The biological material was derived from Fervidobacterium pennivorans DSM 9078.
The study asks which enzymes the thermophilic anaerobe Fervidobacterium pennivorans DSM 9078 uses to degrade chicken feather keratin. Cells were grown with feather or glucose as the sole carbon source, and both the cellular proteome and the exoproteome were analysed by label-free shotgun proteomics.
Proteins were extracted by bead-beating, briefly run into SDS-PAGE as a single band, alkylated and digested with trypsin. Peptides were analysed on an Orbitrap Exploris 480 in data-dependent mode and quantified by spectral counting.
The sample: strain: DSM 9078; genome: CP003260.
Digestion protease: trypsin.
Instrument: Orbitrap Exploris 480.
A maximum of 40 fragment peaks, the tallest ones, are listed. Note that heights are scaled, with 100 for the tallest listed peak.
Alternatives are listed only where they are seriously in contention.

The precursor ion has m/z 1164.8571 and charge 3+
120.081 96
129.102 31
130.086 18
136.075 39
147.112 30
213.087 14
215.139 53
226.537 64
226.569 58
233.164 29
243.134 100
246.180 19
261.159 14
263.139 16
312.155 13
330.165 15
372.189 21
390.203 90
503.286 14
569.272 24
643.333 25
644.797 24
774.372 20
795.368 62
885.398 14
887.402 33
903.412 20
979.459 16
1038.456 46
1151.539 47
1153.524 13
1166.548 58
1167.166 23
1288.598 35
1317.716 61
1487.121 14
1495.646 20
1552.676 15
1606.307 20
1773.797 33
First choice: ELFIEFENDKC[Carbamidomethyl]FFPDC[Carbamidomethyl]LHLNEPEC[Carbamidomethyl]YVK
Match confidence: 90%
Matched intensity: 68%
Neutral mass: 3491.549 Da
Fragment matches:
* 120.081 = F immonium
* 129.102 = y_1-H2O+
* 130.086 = y_1-NH3+
* 136.075 = Y immonium
* 147.112 = y_1+
* 213.087 = int PD
* 215.139 = a_2+
* 233.164 = int LF-CO
* 243.134 = b_2+
* 246.180 = y_2+
* 261.159 = int LF
* 263.139 = int YV
* 372.189 = b_3-H2O+
* 390.203 = b_3+
* 503.286 = b_4+
* 569.272 = y_4+
* 644.797 = y_10++
* 795.368 = y_6+
* 887.402 = y_14++
* 1038.456 = y_8+
* 1151.539 = y_9+
* 1288.598 = y_10+
* 1487.121 = y_23-NH3++
* 1495.646 = y_23++
* 1773.797 = y_14+